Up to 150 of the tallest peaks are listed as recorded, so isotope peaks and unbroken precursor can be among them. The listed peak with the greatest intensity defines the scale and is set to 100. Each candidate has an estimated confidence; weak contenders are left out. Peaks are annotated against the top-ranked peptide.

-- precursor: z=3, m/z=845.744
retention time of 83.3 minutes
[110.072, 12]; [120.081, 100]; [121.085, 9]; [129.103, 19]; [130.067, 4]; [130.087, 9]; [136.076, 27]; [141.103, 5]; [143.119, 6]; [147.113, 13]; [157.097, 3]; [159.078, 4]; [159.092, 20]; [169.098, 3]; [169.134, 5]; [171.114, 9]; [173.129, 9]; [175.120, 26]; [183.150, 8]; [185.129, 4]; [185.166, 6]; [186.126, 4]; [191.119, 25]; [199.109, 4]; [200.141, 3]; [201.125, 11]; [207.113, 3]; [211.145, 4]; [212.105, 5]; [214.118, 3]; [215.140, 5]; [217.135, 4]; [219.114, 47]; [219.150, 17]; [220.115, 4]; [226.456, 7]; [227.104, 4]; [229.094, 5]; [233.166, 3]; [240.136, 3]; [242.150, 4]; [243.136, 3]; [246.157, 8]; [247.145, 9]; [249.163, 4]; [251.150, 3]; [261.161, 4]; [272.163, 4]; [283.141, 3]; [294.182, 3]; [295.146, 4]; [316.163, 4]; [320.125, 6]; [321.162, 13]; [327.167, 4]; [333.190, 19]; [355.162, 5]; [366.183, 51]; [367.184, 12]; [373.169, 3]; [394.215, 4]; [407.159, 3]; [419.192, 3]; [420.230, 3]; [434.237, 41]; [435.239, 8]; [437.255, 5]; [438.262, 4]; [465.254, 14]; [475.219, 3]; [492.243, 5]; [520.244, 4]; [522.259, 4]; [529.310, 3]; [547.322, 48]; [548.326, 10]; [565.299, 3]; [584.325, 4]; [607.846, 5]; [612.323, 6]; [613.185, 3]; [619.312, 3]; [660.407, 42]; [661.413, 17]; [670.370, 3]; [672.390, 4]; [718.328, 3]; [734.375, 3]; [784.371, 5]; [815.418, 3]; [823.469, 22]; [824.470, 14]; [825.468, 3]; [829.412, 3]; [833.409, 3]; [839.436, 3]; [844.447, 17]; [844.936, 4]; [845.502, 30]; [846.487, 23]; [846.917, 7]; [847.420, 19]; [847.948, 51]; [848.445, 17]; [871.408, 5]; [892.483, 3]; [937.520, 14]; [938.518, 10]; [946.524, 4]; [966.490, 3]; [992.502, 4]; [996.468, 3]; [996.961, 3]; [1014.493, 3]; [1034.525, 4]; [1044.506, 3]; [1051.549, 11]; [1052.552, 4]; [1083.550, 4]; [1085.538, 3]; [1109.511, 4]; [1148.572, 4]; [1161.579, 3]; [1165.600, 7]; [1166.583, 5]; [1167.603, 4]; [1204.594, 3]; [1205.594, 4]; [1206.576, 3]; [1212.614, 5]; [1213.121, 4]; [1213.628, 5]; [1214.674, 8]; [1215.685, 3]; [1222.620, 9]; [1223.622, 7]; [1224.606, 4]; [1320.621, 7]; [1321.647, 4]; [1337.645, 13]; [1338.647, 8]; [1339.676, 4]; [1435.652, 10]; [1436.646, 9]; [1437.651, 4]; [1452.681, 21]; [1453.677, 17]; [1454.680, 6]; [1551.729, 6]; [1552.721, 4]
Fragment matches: 120.081 (immonium F), 366.183 (b3), 547.322 (y5), 219.114 (b2), 660.407 (y6), 434.237 (y4), 136.076 (immonium Y), 175.120 (y1), 191.119 (a2), 823.469 (y7), 1452.681 (y13), 333.190 (y3), 661.413 (y6 isotope), 1453.677 (y13 isotope), 219.150 (int. FV-CO), 937.520 (y8), 824.470 (y7 isotope), 465.254 (b4), 1337.645 (y12), 367.184 (b3 isotope), 201.125 (int. SL), 1051.549 (y9), 548.326 (y5 isotope), 938.518 (y8 isotope), 1435.652 (y13-NH3), 173.129 (int. SL-CO), 121.085 (immonium F isotope), 247.145 (int. FV), 1222.620 (y11), 1436.646 (y13-NH3 isotope), 246.157 (y2), 1338.647 (y12 isotope), 435.239 (y4 isotope), 1223.622 (y11 isotope), 1320.621 (y12-NH3), 1165.600 (y10), 1551.729 (y14), 1454.680 (y13 2nd isotope), 320.125 (int. FGD), 612.323 (b5), 871.408 (b8), 784.371 (b7), 437.255 (a4), 229.094 (int. NN), 215.140 (int. LT), 1148.572 (y10-NH3), 1052.552 (y9 isotope), 1552.721 (y14 isotope), 1205.594 (y11-NH3), 584.325 (a5), 220.115 (b2 isotope), 1083.550 (b10), 1034.525 (y9-NH3), 394.215 (int. FFV), 295.146 (int. FF), 316.163 (y3-NH3), 159.078 (int. SA), 1437.651 (y13-NH3 2nd isotope), 825.468 (y7 2nd isotope), 529.310 (y5-H2O), 419.192 (int. VFGD), 718.328 (y13-NH3^2+), 1085.538 (y20^2+), 407.159 (int. FGDS)
Hits:
* AFFVFGDSLVDN[+0.9840]GNNNYLLTSAR (75%)
* AFFVFGDSLVDN[+0.9840]GNNNYLITSAR (20%)
These differ only by I and L, which have the same mass.
Measured neutral mass: 2534.210 Da

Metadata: Proteolysis was carried out with trypsin. Ions fragmented via HCD.